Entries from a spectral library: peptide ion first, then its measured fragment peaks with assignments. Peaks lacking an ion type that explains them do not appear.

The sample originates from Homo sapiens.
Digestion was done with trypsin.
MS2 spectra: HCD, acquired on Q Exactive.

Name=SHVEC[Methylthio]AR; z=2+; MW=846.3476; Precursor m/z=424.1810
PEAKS
[60.05, 4] "a1",
[72.08, 7] "imm(V)",
[102.06, 7] "imm(E)",
[110.07, 66] "imm(H)",
[112.09, 12] "imm(R-NH3)",
[158.09, 19] "y1-NH3",
[175.12, 41] "y1",
[197.10, 22] "a2",
[207.09, 7] "b2-H2O",
[225.10, 100] "b2",
[229.12, 4] "int. VE",
[246.16, 13] "y2",
[324.17, 4] "b3",
[378.12, 8] "y3-NH3",
[380.66, 5] "y6++",
[395.15, 5] "y3",
[524.20, 26] "y4",
[623.27, 49] "y5"
Certainty: 0.99

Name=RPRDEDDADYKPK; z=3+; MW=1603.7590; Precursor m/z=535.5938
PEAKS
[129.10, 100] "y1-H2O",
[130.09, 10] "y1-NH3",
[136.08, 18] "imm(Y)",
[147.11, 25] "y1",
[226.15, 39] "y2-H2O",
[244.17, 82] "y2",
[254.16, 4] "b2",
[263.15, 34] "b4++",
[302.10, 4] "int. DDA",
[327.67, 9] "b5++",
[376.67, 5] "b6-NH3++",
[385.18, 32] "b6++",
[434.18, 11] "b7-NH3++",
[442.70, 58] "b7++",
[478.22, 10] "b8++",
[526.72, 4] "b9-H2O++",
[527.22, 21] "b9-NH3++",
[617.26, 11] "b10++",
[672.80, 4] "b11-NH3++",
[681.31, 30] "b11++"
Certainty: 0.99

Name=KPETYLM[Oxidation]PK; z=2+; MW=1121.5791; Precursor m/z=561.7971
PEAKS
[84.04, 7] "imm(E-H2O)",
[84.08, 100] "imm(K-NH3)",
[86.10, 18] "imm(L/I)",
[101.11, 7] "a1",
[129.10, 57] "y1-H2O",
[130.09, 11] "y1-NH3",
[136.08, 18] "imm(Y)",
[147.11, 19] "y1",
[226.16, 16] "b2",
[244.16, 37] "y2",
[327.20, 5] "a3",
[328.15, 7] "int. PET",
[337.19, 5] "b3-H2O",
[391.20, 4] "y3",
[497.75, 5] "y8++",
[553.28, 4] "prec-NH3++",
[768.39, 5] "y6",
[815.42, 4] "b7-CH4SO"
Certainty: 0.99

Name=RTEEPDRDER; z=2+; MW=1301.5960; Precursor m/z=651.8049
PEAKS
[112.09, 8] "imm(R-NH3)",
[157.11, 7] "y1-H2O",
[175.12, 61] "y1",
[304.16, 100] "y2",
[387.20, 9] "b3",
[419.19, 10] "y3",
[516.24, 12] "b4",
[564.75, 22] "b9++",
[565.25, 9] "y9-NH3++",
[573.75, 33] "y9++",
[575.29, 8] "y4",
[642.80, 51] "prec-H2O++",
[643.30, 62] "prec-NH3++",
[728.32, 29] "b6",
[769.37, 8] "y6-H2O",
[982.42, 12] "b8-NH3"
Certainty: 0.99

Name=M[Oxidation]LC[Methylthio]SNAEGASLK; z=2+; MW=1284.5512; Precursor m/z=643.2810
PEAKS
[129.10, 27] "y1-H2O",
[130.09, 13] "y1-NH3",
[147.11, 26] "y1",
[158.09, 4] "int. NA-CO",
[186.09, 5] "int. NA",
[197.13, 11] "b2-CH4SO",
[233.13, 100] "a2",
[260.20, 5] "y2",
[261.13, 28] "b2",
[346.13, 3] "b3-CH4SO",
[347.23, 15] "y3",
[410.12, 4] "b3",
[475.29, 25] "y5",
[604.33, 12] "y6",
[675.37, 15] "y7",
[789.42, 4] "y8",
[876.44, 16] "y9",
[1025.43, 16] "y10"
Certainty: 0.99

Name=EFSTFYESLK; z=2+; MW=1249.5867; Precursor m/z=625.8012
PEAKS
[102.06, 14] "a1",
[120.08, 100] "imm(F)",
[129.10, 42] "y1-H2O",
[130.09, 26] "y1-NH3",
[136.08, 20] "imm(Y)",
[147.11, 52] "y1",
[249.12, 73] "a2",
[259.11, 24] "b2-H2O",
[260.20, 15] "y2",
[336.16, 5] "a3",
[347.23, 35] "y3",
[362.14, 11] "int. YES-H2O",
[380.15, 12] "int. YES",
[458.26, 17] "y4-H2O",
[476.27, 15] "y4",
[639.34, 46] "y5",
[786.40, 24] "y6",
[887.44, 5] "y7",
[974.48, 7] "y8"
Certainty: 0.99